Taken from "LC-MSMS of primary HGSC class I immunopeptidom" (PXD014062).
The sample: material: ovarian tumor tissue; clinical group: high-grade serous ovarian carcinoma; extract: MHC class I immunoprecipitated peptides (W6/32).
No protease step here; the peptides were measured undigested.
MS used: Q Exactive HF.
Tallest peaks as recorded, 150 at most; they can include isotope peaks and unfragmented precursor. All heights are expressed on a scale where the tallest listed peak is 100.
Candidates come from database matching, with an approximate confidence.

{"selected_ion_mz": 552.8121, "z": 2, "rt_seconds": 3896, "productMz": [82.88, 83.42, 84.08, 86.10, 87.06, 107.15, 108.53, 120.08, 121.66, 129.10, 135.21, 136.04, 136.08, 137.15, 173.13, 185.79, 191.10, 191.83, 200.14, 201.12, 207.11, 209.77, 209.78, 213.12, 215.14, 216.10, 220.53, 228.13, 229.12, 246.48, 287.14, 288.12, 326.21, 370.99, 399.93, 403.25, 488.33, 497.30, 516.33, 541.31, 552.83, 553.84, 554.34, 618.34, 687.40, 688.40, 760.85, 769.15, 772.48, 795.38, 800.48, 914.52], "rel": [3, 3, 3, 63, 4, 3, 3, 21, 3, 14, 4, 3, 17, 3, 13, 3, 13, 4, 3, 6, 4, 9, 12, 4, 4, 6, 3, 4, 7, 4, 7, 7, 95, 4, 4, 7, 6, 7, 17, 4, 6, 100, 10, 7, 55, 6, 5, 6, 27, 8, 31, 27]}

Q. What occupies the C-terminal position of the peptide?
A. That is alanine (A).

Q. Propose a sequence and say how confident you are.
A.
- RVFIGNLNTA [very high]

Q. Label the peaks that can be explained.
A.
- y2, 191.10
- b3, 403.25
- b4, 516.33
- b6, 687.40
- b7, 800.48
- b8, 914.52
- y3-H2O, 287.14
- y3-NH3, 288.12
- a4, 488.33
- a7, 772.48
- internal NL-CO, 200.14
- internal NT, 216.10
- internal NL, 228.13
- Imm-L/I, 86.10
- Imm-N, 87.06
- Imm-F, 120.08
- b6 13C, 688.40

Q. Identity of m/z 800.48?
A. Identity of m/z 800.48: b7 - the first 7 residues (RVFIGNL), charge 1+.